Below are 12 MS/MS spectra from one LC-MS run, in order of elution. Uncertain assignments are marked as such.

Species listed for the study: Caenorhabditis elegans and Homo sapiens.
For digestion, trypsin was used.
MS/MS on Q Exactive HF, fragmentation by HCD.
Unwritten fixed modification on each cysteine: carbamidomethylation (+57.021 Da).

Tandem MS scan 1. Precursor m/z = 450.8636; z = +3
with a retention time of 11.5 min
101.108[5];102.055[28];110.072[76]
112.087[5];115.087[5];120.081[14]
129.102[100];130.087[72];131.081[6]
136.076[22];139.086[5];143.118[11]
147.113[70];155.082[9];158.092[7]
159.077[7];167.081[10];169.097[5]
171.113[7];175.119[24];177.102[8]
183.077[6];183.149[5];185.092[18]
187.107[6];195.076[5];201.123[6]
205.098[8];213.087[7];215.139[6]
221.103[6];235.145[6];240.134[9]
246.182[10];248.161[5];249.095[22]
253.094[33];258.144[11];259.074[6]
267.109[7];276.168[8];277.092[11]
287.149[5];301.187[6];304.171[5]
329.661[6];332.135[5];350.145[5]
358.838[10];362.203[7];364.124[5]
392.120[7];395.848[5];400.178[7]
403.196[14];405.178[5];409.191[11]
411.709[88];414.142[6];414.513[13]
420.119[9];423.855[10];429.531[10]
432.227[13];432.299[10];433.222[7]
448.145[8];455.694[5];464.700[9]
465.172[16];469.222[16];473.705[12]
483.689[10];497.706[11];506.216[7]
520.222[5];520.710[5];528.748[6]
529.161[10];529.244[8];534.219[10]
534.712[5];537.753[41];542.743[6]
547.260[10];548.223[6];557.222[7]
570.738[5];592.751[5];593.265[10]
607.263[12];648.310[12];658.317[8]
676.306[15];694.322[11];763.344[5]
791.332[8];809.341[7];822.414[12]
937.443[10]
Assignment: M[+15.9949]EHDFRENEK [90%]
Marked peaks: y1 147.113, y6 822.414, y6++ 411.709, y7 937.443, y7++ 469.222, y8++ 537.753, y8+++ 358.838, b3 414.142, y1-H2O 129.102, y1-NH3 130.087, y2-H2O 258.144, y5-NH3 658.317, y5-NH3++ 329.661, y6-NH3++ 403.196, y8-H2O++ 528.748, y8-NH3++ 529.244, y9-H2O++ 593.265, b2-CH4SO 213.087, b2-H2O 259.074, b3-CH4SO 350.145, b4-CH4SO 465.172, p-CH4SO+++ 429.531, int(FRE) 433.222, int(FREN) 547.260, immonium K 101.108, immonium E 102.055, immonium H 110.072, immonium R-NH3 112.087, immonium F 120.081

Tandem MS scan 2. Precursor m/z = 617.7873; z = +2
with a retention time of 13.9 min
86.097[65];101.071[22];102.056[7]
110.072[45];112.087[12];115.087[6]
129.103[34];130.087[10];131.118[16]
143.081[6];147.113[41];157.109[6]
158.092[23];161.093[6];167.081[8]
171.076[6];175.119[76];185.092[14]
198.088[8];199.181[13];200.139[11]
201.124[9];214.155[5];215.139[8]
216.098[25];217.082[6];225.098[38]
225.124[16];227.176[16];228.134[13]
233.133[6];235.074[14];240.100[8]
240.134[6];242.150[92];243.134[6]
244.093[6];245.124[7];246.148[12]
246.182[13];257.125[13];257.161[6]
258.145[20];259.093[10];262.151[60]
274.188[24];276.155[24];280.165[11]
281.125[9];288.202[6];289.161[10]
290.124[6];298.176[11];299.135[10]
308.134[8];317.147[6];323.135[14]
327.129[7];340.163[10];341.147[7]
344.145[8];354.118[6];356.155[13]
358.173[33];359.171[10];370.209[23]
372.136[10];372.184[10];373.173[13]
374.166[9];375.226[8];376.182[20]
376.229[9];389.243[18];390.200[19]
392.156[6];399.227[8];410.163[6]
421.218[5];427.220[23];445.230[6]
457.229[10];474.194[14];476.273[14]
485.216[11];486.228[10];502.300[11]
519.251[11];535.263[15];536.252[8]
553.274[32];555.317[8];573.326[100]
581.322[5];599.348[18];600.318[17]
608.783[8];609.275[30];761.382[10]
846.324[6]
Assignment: RSDDNEETLR [99%]
Marked peaks: y1 175.119, y2 288.202, y6 761.382, b3 359.171, b4 474.194, b7 846.324, y1-H2O 157.109, y1-NH3 158.092, y6-H2O++ 372.184, p-H2O++ 608.783, p-NH3++ 609.275, immonium L/I 86.097, immonium E 102.056, immonium R-NH3 112.087

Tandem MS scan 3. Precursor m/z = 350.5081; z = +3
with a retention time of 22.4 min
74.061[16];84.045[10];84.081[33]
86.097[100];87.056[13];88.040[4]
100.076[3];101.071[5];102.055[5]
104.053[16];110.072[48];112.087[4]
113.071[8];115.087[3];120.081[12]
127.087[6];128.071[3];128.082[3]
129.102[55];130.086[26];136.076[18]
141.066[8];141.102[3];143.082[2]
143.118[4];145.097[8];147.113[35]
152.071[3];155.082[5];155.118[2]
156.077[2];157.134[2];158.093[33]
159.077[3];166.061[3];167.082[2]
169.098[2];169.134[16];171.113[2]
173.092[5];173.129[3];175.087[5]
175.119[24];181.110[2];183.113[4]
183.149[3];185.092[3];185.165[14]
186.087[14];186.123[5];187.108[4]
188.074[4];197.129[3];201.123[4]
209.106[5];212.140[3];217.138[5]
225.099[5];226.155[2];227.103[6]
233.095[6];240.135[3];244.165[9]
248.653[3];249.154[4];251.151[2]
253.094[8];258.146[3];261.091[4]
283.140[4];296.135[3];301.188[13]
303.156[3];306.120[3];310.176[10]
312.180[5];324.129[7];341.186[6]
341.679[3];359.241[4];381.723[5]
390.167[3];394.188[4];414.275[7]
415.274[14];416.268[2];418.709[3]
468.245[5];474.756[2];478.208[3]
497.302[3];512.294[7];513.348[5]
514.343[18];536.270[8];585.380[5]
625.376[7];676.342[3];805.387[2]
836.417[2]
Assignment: LMEAHSAYK [98%]
Marked peaks: y1 147.113, y1++ 74.061, y2 310.176, y4 468.245, y5++ 303.156, y6 676.342, y7 805.387, y1-H2O 129.102, y1-NH3 130.086, y7-H2O++ 394.188, a2 217.138, int(AHS) 296.135, immonium E-H2O 84.045, immonium K-NH3 84.081, immonium L/I 86.097, immonium E 102.055, immonium M 104.053, immonium H 110.072, immonium Y 136.076

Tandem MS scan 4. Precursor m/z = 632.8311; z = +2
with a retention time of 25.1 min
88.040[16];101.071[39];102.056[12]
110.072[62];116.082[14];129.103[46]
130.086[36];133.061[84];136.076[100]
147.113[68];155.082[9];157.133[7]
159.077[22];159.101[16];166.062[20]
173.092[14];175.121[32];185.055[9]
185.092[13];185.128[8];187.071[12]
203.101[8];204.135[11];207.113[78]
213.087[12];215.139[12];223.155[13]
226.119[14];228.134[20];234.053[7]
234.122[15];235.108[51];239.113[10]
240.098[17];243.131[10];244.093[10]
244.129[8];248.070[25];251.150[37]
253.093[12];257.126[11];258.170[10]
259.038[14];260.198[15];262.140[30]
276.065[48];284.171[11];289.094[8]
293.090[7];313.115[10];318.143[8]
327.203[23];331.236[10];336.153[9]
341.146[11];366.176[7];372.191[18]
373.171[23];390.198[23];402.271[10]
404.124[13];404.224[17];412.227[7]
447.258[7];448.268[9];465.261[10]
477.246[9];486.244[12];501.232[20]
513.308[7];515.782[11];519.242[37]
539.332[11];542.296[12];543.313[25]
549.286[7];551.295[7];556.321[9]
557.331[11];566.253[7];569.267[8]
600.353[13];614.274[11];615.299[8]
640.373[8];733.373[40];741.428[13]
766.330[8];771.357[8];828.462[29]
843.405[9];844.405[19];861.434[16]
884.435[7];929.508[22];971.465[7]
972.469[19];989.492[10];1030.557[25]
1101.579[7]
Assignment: YATTSTTHAALK [99%]
Marked peaks: y1 147.113, y2 260.198, y3 331.236, y4 402.271, y5 539.332, y6 640.373, y7 741.428, y8 828.462, y9 929.508, y9++ 465.261, y10 1030.557, y10++ 515.782, y11 1101.579, y11++ 551.295, b2 235.108, b3 336.153, y1-H2O 129.103, y1-NH3 130.086, y11-H2O++ 542.296, b3-H2O 318.143, a2 207.113, immonium H 110.072, immonium Y 136.076
Apparently also in the isolation window: DCQQTLEQDK, 2+, precursor 632.78. Ions: y2 262.140, b2 276.065, y3 390.198, b3 404.124, y4 519.242, y6 733.373, y7 861.434, y8 989.492

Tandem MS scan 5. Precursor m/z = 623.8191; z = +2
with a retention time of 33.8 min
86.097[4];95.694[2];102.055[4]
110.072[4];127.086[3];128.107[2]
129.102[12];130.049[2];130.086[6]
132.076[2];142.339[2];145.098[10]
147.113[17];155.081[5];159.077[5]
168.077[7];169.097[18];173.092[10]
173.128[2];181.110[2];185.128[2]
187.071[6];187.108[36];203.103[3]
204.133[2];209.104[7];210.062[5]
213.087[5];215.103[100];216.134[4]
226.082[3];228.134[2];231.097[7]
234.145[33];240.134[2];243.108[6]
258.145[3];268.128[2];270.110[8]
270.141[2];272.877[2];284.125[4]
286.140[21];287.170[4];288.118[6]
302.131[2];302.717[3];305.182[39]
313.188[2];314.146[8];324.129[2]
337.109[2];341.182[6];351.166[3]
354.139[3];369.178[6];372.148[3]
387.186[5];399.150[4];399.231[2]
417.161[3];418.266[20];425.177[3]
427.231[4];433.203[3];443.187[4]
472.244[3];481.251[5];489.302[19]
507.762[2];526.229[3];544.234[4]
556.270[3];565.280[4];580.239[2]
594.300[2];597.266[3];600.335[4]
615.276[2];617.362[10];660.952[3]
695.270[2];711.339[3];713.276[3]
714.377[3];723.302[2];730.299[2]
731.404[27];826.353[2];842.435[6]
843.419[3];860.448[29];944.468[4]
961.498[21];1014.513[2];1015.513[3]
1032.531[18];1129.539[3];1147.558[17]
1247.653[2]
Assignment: VDATENQALASK [99%]
Marked peaks: y1 147.113, y2 234.145, y3 305.182, y4 418.266, y5 489.302, y6 617.362, y7 731.404, y8 860.448, y9 961.498, y9++ 481.251, y10 1032.531, y11 1147.558, b2 215.103, b3 286.140, b4 387.186, y1-H2O 129.102, y1-NH3 130.086, y2-H2O 216.134, y3-H2O 287.170, y6-NH3 600.335, y7-NH3 714.377, y8-H2O 842.435, y8-NH3 843.419, y9-NH3 944.468, y9-H2O++ 472.244, y10-H2O 1014.513, y10-NH3 1015.513, y10-H2O++ 507.762, y11-H2O 1129.539, y11-H2O++ 565.280, b3-H2O 268.128, b4-H2O 369.178, a2 187.108, a3 258.145, int(AT-CO) 145.098, int(AT-H2O) 155.081, int(AS) 159.077, int(AT) 173.092, int(AL) 185.128, int(DA) 187.071, int(TE-CO) 203.103, int(TE-H2O) 213.087, int(TE) 231.097, int(NQ) 243.108, int(DAT-H2O) 270.110, int(DAT) 288.118, int(QAL) 313.188, int(NQA) 314.146, int(DATE) 417.161, int(NQAL) 427.231, int(ENQA) 443.187, immonium L/I 86.097, immonium E 102.055

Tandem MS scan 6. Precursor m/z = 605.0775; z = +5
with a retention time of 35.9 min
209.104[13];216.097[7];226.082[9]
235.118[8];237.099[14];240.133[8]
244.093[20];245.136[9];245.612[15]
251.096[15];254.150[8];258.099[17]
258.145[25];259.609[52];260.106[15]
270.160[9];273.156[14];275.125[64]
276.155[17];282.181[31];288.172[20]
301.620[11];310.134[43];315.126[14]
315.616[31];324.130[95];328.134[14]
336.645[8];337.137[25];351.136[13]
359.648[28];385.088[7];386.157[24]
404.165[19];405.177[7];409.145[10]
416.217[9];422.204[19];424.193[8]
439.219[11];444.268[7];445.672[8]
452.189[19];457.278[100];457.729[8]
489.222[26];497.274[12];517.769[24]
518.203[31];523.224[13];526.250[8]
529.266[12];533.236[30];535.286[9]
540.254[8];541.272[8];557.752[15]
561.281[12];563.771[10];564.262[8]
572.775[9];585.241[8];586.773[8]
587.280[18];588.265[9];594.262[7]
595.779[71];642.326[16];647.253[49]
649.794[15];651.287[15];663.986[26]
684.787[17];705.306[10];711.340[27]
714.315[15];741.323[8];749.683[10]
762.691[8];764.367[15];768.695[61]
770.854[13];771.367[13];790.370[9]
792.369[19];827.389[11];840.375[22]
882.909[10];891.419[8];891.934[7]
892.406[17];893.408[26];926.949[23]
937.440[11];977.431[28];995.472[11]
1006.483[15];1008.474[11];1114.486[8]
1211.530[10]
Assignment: HHENEAGDAAHAQIIESPHHENASYEK [99%]
Marked peaks: y2 276.155, y3 439.219, y4 526.250, y6 711.340, y7 840.375, y8 977.431, y8++ 489.222, y9 1114.486, y9++ 557.752, y10 1211.530, y11++ 649.794, y12++ 714.315, y13++ 770.854, y14++ 827.389, y15++ 891.419, y16++ 926.949, y17++ 995.472, y17+++ 663.986, y20+++ 749.683, y21+++ 768.695, y22+++ 792.369, b2 275.125, b3 404.165, b4 518.203, b4++ 259.609, b5 647.253, b5++ 324.130, b6++ 359.648, b8++ 445.672, b11++ 585.241, b13++ 684.787, b14++ 741.323, y2-H2O 258.145, y12-H2O++ 705.306, y15-NH3++ 882.909, b3-H2O 386.157, b4-NH3++ 251.096, b5-H2O++ 315.126, b5-NH3++ 315.616, b6-NH3++ 351.136, int(AH) 209.104, int(EN-CO) 216.097, int(EN-H2O) 226.082, int(PH) 235.118, int(EN) 244.093, int(HENA) 452.189

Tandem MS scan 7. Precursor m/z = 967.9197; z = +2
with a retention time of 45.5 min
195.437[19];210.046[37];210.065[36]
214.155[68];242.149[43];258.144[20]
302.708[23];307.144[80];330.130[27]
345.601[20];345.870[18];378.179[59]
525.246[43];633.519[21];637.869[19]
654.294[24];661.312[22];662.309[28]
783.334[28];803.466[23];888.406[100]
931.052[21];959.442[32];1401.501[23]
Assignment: QIVEDEM[+15.9949]DAPETGGGNEK [60%]
Marked peaks: y7 662.309, y9 888.406, y10 959.442, b2 242.149, y2-H2O 258.144, a2 214.155

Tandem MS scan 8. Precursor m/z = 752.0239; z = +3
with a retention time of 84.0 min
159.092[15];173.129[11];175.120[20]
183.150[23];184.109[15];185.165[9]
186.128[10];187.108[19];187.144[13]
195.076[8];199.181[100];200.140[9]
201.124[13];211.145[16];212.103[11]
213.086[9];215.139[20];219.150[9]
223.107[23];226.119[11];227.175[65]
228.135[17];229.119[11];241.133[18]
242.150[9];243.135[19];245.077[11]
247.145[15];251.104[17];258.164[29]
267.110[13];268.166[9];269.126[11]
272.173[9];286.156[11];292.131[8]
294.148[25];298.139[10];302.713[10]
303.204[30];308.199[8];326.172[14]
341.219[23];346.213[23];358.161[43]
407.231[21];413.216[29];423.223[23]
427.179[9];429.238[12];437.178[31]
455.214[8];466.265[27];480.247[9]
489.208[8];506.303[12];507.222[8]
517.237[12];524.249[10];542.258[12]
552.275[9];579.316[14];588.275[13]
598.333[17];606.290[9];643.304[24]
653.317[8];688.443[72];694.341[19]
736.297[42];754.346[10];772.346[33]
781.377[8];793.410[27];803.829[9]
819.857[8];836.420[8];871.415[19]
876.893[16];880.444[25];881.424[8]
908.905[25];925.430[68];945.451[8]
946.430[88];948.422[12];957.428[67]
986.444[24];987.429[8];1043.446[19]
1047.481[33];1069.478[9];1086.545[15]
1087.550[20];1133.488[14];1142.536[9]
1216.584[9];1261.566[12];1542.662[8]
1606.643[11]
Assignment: LLNPPIDETQM[+15.9949]DVETEHEK [99%]
Marked peaks: y3 413.216, y4 542.258, y5 643.304, y6 772.346, y7 871.415, y8 986.444, y9 1133.488, y13 1606.643, y13++ 803.829, y15++ 908.905, y16++ 957.428, b2 227.175, b3 341.219, y4-H2O 524.249, y6-H2O 754.346, y9-CH4SO 1069.478, y13-CH4SO 1542.662, y16-CH4SO++ 925.430, y16-H2O++ 948.422, a2 199.181, int(PPI) 308.199, int(PID) 326.172, int(IDE) 358.161, int(PPID) 423.223, int(PIDE) 455.214, int(PPIDET) 653.317

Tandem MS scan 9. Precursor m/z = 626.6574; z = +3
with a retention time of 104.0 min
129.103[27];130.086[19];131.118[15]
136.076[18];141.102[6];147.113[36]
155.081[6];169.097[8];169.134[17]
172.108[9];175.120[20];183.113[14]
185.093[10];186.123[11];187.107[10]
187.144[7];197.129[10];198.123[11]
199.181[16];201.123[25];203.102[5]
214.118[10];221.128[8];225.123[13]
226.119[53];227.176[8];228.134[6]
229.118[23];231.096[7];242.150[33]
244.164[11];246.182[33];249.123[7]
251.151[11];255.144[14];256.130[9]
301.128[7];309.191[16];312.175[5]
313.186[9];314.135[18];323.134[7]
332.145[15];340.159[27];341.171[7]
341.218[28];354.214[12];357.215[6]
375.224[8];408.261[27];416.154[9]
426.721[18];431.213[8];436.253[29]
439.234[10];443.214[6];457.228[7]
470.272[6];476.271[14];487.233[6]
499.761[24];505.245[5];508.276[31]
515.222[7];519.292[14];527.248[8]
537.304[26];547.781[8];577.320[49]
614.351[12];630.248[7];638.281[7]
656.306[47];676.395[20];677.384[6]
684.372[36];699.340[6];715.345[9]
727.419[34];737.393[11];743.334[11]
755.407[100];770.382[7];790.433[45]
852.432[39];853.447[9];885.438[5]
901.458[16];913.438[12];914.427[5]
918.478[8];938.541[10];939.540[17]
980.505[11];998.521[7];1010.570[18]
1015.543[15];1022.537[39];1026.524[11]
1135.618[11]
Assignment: LDVDYHIGLPVSEQHR [99%]
Marked peaks: y1 175.120, y2 312.175, y5 656.306, y7 852.432, y7++ 426.721, y9 1022.537, y10 1135.618, b2 229.118, b4 443.214, b6 743.334, b8 913.438, b8++ 457.228, b9 1026.524, a2 201.123, a6 715.345, immonium Y 136.076

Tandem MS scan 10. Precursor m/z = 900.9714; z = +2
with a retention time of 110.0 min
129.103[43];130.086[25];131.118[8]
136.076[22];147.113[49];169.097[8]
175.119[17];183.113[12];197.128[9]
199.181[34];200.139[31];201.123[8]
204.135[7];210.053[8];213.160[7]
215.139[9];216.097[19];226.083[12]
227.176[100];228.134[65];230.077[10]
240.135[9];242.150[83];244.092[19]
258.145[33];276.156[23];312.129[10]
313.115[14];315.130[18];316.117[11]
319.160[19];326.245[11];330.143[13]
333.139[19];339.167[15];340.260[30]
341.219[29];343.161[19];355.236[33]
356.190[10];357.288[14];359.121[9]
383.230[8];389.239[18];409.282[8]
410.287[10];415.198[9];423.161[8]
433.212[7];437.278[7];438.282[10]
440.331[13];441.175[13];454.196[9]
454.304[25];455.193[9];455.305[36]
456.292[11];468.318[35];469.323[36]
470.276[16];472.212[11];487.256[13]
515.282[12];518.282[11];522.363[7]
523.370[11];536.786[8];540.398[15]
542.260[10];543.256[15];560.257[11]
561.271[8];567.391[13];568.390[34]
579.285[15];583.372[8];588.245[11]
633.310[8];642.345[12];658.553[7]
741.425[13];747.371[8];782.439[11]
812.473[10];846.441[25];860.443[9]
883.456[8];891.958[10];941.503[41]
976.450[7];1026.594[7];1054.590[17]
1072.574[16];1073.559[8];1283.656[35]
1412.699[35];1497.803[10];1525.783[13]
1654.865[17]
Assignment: ARLEATVAEINDELEK [99%]
Marked peaks: y1 147.113, y2 276.156, y3 389.239, y4 518.282, y5 633.310, y7 860.443, b4 470.276, b7 741.425, b8 812.473, b9 941.503, b10 1054.590, b12 1283.656, b13 1412.699, b14 1525.783, y1-H2O 129.103, y1-NH3 130.086, y2-H2O 258.145, a10 1026.594, p-H2O++ 891.958, int(IND) 343.161, int(NDE) 359.121

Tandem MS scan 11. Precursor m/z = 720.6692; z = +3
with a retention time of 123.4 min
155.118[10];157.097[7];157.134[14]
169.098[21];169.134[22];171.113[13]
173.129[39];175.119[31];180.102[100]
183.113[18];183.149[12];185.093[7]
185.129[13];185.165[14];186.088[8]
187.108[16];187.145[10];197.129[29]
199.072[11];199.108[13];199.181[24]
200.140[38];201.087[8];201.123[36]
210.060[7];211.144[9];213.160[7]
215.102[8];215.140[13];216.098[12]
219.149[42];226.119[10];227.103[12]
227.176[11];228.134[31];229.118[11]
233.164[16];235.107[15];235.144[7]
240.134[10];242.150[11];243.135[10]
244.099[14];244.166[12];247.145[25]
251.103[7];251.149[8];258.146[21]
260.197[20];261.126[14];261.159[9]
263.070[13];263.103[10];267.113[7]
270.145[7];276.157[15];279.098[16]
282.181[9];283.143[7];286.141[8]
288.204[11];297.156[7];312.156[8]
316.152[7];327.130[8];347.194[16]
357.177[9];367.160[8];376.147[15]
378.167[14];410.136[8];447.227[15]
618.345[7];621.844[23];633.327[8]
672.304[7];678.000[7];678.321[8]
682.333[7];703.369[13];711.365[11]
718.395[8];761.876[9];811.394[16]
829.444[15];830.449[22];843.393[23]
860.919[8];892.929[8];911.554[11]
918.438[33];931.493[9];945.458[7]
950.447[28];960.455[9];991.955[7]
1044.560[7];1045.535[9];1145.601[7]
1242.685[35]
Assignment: LM[+15.9949]DVYERLDEM[+15.9949]DASLAEK [90%]
Marked peaks: y2 276.157, y3 347.194, y6 618.345, y14++ 843.393, y15++ 892.929, y16++ 950.447, b2 261.126, b3 376.147, y2-H2O 258.146, y9-CH4SO 945.458, y14-CH4SO++ 811.394, y16-CH4SO++ 918.438, b2-CH4SO 197.129, b3-CH4SO 312.156

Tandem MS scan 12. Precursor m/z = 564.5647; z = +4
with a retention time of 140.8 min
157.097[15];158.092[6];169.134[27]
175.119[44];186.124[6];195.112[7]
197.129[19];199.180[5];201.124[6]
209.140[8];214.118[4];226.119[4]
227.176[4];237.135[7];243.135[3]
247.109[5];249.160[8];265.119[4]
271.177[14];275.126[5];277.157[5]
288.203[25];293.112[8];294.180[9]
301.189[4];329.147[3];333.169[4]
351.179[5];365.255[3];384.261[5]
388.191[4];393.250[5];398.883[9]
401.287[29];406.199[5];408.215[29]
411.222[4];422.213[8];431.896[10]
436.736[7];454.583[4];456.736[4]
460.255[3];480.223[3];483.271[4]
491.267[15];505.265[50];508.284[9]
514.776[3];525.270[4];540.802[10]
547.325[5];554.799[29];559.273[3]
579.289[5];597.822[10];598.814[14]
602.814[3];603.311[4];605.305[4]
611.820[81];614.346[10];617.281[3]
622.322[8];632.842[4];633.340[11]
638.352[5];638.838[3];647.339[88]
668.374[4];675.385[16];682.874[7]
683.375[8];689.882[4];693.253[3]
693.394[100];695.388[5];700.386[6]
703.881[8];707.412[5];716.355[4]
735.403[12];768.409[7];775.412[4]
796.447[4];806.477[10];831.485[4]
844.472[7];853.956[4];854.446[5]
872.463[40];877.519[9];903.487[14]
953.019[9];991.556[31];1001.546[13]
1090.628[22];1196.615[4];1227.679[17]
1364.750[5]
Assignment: GVPPVVDNIHHVNAIEYLLR [99%]
Marked peaks: y1 175.119, y2 288.203, y3 401.287, y5 693.394, y6 806.477, y7 877.519, y8 991.556, y9 1090.628, y10 1227.679, y10++ 614.346, y11 1364.750, y11++ 682.874, y13++ 796.447, y14++ 853.956, y15++ 903.487, y16++ 953.019, y17++ 1001.546, y18+++ 700.386, b2 157.097, b10++ 514.776, b12++ 632.842, y1-NH3 158.092, y2-NH3 271.177, y3-NH3 384.261, y4-NH3 547.325, y5-H2O 675.385, int(VPP) 294.180, int(VDN) 329.147, int(HVN) 351.179, int(VPPV) 393.250, int(IEY) 406.199, int(PVVD) 411.222, int(HVNA) 422.213, int(DNIH) 480.223, int(PVVDN) 525.270, int(PPVVDN) 622.322, int(PVVDNI) 638.352, y11++ 13C 683.375